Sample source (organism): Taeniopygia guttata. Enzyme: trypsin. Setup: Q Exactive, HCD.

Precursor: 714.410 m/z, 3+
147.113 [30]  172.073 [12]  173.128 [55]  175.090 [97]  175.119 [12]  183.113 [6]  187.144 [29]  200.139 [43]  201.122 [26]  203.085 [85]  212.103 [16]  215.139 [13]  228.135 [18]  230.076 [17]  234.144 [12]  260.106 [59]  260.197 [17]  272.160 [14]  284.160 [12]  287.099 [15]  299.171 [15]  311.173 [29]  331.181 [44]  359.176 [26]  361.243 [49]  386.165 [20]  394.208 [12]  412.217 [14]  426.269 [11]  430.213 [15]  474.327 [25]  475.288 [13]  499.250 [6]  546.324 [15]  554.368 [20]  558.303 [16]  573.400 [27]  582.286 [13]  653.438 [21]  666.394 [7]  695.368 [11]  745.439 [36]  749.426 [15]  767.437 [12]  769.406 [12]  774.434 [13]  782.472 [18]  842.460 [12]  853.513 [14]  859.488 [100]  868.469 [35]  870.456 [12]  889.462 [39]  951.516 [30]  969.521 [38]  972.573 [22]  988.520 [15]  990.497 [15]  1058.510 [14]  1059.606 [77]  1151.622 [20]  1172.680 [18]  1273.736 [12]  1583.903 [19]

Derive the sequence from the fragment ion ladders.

For the precursor at m/z 714.410 in charge state 3+, the neutral mass is 2140.208 Da.

The y series is read from the C-terminus and starts from water plus a proton (19.018):
y1 147.113: +128.095 = K
y2 260.197: +113.084 = L/I
y3 361.243: +101.046 = T
y4 474.327: +113.084 = L/I
y5 573.400: +99.073 = V
y7 745.439: +172.039 = a gap that may be D + G (this step gives no order)
y8 859.488: +114.049 = N
y9 972.573: +113.085 = L/I
y10 1059.606: +87.033 = S
y11 1172.680: +113.074 = L/I
y12 1273.736: +101.056 = T
y 1583.903: +310.167 = a gap, left open
Spacing between the final y ion and MH+: 557.31 = a gap, left open

Reading from the N-terminal end, the b series starts at a proton (1.007):
b2 203.085: +202.078 = a gap that may be A + M, or D + S, or T + T (this step gives no order)
b3 260.106: +57.021 = G
b4 359.176: +99.070 = V
b5 430.213: +71.037 = A
b6 558.303: +128.090 = K
b8 769.406: +211.103 = a gap that may be N + P (this step gives no order)
b9 868.469: +99.063 = V
b10 969.521: +101.052 = T

These singly charged ions give only part of the sequence: <gap 202.078>GVAK<gap 211.103>VTLSLN<gap 172.039>VLTLK. Any L could be I.

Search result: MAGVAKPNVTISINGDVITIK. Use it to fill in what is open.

202.078 Da is MA, whose residues add up to 202.078.
211.103 Da is PN, whose residues add up to 211.096.
172.039 Da is GD, whose residues add up to 172.048.
Calculated mass 2140.193 Da; observed 2140.208 Da.

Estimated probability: 0.90
Annotated peaks: 147.113 = y1 | 260.197 = y2 | 361.243 = y3 | 474.327 = y4 | 573.400 = y5 | 745.439 = y7 | 859.488 = y8 | 972.573 = y9 | 1059.606 = y10 | 1172.680 = y11 | 1273.736 = y12 | 1583.903 = y15 | 203.085 = b2 | 260.106 = b3 | 359.176 = b4 | 430.213 = b5 | 558.303 = b6 | 769.406 = b8 | 868.469 = b9 | 969.521 = b10 | 842.460 = y8-NH3 | 951.516 = b10-H2O | 1151.622 = b12-H2O | 175.090 = a2 | 331.181 = a4 | 172.073 = internal NG | 173.128 = internal VT-CO | 183.113 = internal VT-H2O | 187.144 = internal TI-CO | 200.139 = internal AK | 201.122 = internal VT | 212.103 = internal PN | 215.139 = internal TI | 228.135 = internal IN | 287.099 = internal NGD | 299.171 = internal AGVA | 311.173 = internal PNV | 386.165 = internal NGDV | 412.217 = internal PNVT